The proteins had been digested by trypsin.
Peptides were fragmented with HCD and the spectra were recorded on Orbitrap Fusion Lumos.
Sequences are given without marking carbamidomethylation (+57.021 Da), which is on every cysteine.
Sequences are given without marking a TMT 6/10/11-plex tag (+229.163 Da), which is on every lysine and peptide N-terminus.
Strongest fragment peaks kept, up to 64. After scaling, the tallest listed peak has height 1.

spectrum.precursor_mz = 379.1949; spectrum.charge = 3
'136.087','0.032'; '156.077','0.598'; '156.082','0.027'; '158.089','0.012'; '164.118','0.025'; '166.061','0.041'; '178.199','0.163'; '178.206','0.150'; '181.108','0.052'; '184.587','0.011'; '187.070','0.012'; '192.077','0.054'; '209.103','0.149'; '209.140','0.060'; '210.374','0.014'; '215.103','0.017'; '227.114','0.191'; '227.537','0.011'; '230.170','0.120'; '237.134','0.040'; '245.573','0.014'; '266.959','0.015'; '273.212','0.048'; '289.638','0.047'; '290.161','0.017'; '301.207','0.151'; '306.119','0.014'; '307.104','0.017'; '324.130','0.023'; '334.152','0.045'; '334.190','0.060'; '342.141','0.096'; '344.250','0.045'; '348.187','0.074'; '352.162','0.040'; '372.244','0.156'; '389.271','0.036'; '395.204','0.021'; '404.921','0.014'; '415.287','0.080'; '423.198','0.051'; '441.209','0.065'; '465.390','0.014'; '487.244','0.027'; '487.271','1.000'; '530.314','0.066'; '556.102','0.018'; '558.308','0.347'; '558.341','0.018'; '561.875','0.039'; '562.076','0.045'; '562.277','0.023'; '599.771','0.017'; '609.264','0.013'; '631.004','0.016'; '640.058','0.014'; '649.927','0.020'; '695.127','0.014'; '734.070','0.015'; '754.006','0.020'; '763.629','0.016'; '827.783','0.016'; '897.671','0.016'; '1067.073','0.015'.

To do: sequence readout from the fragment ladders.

Precursor at m/z 379.1949 and 3+, hence neutral mass 1134.563 Da.

y ladder as read from the C-terminus, with water plus a proton (19.018) as the base:
y1 156.077: +137.059 = H
y2 227.114: +71.037 = A
y3 342.141: +115.027 = D
y4 441.209: +99.068 = V
From the final y ion to the whole peptide (MH+): 694.36 = an unassigned stretch

For the b series, read from the N-terminus and start from a proton (1.007):
b1 301.207: +300.200 = A with the terminal +229.16
b2 372.244: +71.037 = A
b3 487.271: +115.027 = D
b4 558.308: +71.037 = A

Between the cleavages of b 558.308 and y 441.209, by the precursor mass: 137.06 = H

Match: AADAHVDAH, calculated mass 1134.562 Da.

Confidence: 99%
Marked peaks: 156.08 is y1, 227.11 is y2, 342.14 is y3, 441.21 is y4, 289.64 is y5^2+, 301.21 is b1, 372.24 is b2, 487.27 is b3, 558.31 is b4, 348.19 is b5^2+, 209.10 is y2-H2O, 324.13 is y3-H2O, 423.20 is y4-H2O, 273.21 is a1, 344.25 is a2, 530.31 is a4, 187.07 is int AD, 209.14 is int HV-CO, 215.10 is int VD, 237.13 is int HV, 352.16 is int HVD, 230.17 is intact tag